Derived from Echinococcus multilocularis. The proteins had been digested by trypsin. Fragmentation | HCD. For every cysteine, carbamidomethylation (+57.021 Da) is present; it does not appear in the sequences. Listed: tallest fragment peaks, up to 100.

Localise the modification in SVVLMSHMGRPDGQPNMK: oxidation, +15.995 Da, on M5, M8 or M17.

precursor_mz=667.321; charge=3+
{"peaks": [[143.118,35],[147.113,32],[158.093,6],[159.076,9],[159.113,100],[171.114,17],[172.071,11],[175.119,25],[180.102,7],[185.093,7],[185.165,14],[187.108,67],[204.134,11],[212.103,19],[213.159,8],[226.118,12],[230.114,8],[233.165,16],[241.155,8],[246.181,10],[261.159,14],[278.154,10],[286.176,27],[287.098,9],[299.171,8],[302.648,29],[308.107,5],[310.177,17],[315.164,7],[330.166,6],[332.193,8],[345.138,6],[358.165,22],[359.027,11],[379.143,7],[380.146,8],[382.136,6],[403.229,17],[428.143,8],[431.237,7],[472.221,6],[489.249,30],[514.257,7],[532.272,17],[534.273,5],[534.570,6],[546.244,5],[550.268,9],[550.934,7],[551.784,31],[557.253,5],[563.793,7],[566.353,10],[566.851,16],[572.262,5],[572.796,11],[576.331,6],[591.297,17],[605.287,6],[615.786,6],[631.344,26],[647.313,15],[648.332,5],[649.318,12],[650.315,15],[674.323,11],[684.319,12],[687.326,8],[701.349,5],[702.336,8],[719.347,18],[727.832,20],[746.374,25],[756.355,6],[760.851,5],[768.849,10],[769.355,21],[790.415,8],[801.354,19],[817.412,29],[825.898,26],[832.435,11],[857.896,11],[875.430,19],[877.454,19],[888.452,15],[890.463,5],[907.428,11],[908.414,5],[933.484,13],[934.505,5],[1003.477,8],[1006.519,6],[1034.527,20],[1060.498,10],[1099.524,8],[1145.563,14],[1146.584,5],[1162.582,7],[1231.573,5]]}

What is seen for y11^2+ at 615.786, y12^2+ at 684.319 and y13^2+ at 727.832 fits M5 and does not fit M8. Supporting ion data: y4 at 489.249, y6 at 674.323 and y13^2+ at 727.832. Fit: M5, not M17. Site assignment: M5 (SVVLM(ox)SHMGRPDGQPNMK).

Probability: 0.99
Labelled peaks: 159.11 -> a2, 187.11 -> b2, 147.11 -> y1, 489.25 -> y4, 286.18 -> b3, 825.90 -> y15-CH4SO^2+, 769.36 -> y14-CH4SO^2+, 727.83 -> y13^2+, 801.35 -> y14^2+, 875.43 -> y16-CH4SO^2+, 684.32 -> y12^2+, 907.43 -> y16^2+, 674.32 -> y6, 857.90 -> y15^2+, 278.15 -> y2, 550.27 -> y10^2+, 1099.52 -> y10, 615.79 -> y11^2+, 605.29 -> y16^3+, 472.22 -> y4-NH3, 756.36 -> b14^2+, 572.26 -> y15^3+
Looks chimeric with: ASNGDAWVEAQGK (2+, m/z 666.81): 159.08 -> b2, 204.13 -> y2, 332.19 -> y3, 403.23 -> y4, 532.27 -> y5, 631.34 -> y6, 888.45 -> y8